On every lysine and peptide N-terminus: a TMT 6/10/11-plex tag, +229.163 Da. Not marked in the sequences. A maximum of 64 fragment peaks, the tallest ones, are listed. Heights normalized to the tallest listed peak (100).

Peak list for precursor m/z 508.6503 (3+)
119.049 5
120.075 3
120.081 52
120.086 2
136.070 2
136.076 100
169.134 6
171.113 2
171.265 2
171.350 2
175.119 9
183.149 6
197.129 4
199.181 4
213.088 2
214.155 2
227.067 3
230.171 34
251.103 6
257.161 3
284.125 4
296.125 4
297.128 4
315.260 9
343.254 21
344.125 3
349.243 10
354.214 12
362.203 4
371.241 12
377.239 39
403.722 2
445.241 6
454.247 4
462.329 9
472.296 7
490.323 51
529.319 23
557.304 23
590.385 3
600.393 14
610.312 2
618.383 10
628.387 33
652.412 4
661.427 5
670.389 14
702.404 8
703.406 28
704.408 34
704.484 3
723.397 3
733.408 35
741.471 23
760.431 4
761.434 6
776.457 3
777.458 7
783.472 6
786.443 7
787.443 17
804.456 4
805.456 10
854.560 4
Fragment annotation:
* 175.12 = y1
* 230.17 = cleaved tag
* 257.16 = y2-NH3
* 284.13 = int GEP
* 315.26 = a1
* 343.25 = b1
* 354.21 = y3-NH3
* 371.24 = y3
* 472.30 = b2
* 529.32 = b3
* 557.30 = y5
* 600.39 = a4
* 628.39 = b4
* 670.39 = y6
* 741.47 = b5
* 783.47 = y7
* 854.56 = b6
Proposed peptide: IEGVLLLGEPVR
Probability: 0.99
Close rivals: none
PTMs: only the fixed ones; Formula: C67[13C]4H123N16[15N]O19; Monoisotopic mass: 1522.9286 Da; Precursor mass error: +0.3 ppm; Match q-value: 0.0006; Protein's organism: Homo sapiens; Measured neutral mass: 1522.929 Da

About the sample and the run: Sample source (organism): Homo sapiens. Conditions of this sample: strain: HUDEP2; material: cells; mixed conditions: wild type and HBB knockout. Digestion protease: trypsin. Acquisition details: instrument LTQ Orbitrap, fragmentation HCD.